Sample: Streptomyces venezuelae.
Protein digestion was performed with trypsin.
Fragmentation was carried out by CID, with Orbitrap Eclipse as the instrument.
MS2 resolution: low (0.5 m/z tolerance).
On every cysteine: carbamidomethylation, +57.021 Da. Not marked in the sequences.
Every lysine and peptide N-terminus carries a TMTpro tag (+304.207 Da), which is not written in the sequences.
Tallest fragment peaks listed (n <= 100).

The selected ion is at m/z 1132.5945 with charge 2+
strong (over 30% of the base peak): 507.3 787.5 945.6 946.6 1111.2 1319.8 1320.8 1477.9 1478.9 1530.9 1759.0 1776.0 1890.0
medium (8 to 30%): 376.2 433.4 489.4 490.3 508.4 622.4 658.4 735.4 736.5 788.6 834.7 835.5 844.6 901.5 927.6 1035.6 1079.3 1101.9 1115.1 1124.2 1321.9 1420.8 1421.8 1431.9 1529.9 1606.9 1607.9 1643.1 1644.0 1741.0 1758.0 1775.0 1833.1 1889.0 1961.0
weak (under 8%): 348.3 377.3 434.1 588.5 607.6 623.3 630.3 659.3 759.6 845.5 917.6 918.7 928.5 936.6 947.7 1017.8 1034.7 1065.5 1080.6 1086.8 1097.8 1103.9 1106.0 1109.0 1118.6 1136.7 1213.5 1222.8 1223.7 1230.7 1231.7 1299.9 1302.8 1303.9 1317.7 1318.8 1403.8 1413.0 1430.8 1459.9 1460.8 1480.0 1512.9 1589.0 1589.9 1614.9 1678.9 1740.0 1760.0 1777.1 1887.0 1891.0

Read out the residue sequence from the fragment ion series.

Neutral mass 2263.174 Da (precursor m/z 1132.5945, 2+).

The y ions, taken from the C-terminus, build up from water plus a proton (19.018):
y? 507.3: +488.3 = residues left unassigned
y? 622.4: +115.1 = D
y? 735.4: +113.0 = L/I
y? 834.7: +99.3 = V
y? 1034.7: +200.0 = a mass that would fit A + E, or L/I + S, or T + V
y? 1222.8: +188.1 = a mass that would fit G + M, or S + T
y? 1319.8: +97.0 = P
y? 1420.8: +101.0 = T
y? 1477.9: +57.1 = G
y? 1606.9: +129.0 = E
y? 1775.0: +168.1 = a mass that would fit A + P
y? 1889.0: +114.0 = a gap consistent with N, or G + G
From the last y ion to the intact peptide (MH+): 375.2 = A with the terminal +304.21

Series: b; read from: N-terminus; start: a proton (1.007):
b1 376.2: +375.2 = A with the terminal +304.21
b2 433.4: +57.2 = G
b3 490.3: +56.9 = G
b5 658.4: +168.1 = a mass that would fit A + P
b6 787.5: +129.1 = E
b7 844.6: +57.1 = G
b8 945.6: +101.0 = T
b? 1230.7: +285.1 = a mass that would fit E + R, or V + W
b? 1317.7: +87.0 = S
b? 1430.8: +113.1 = L/I
b? 1529.9: +99.1 = V
b? 1643.1: +113.2 = L/I
b? 1758.0: +114.9 = D
Interval from the last b ion to the full peptide (MH+ less H2O): 488.2 = residues left unassigned

From these steps alone: AGG[168.1]EGTP[188.1]SLVLD[488.3]. L is written for L/I.

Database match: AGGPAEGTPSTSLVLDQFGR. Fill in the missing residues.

168.1 Da is PA, whose residues add up to 168.090.
188.1 Da is ST, whose residues add up to 188.080.
488.3 Da is QFGR, whose residues add up to 488.250.
The whole peptide comes to 2263.177 Da, against 2263.174 measured.

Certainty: near certain, 99%
Peak assignments:
348.3: a1
376.2: b1
377.3: b1 M+1
433.4: b2
489.4: y4-H2O
490.3: b3
507.3: y4
508.4: y4 M+1
622.4: y5
623.3: y5 M+1
658.4: b5
659.3: b5 M+1
735.4: y6
759.6: a6
787.5: b6
788.6: b6 M+1
834.7: y7
844.6: b7
845.5: b7 M+1
917.6: a8
927.6: b8-H2O
928.5: b8-H2O M+1
945.6: b8
946.6: b8 M+1
1034.7: y9
1118.6: y10-NH3
1222.8: y11
1230.7: b11
1231.7: b11 M+1
1299.9: b12-H2O
1302.8: y12-NH3
1303.9: y12-NH3 M+1
1317.7: b12
1318.8: b12 M+1
1319.8: y12
1403.8: y13-NH3
1420.8: y13
1421.8: y13 M+1
1430.8: b13
1459.9: y14-H2O
1460.8: y14-NH3
1477.9: y14
1529.9: b14
1589.0: y15-H2O
1589.9: y15-NH3
1606.9: y15
1643.1: b15
1644.0: b15 M+1
1740.0: b16-H2O
1758.0: b16
1775.0: y17
1889.0: y19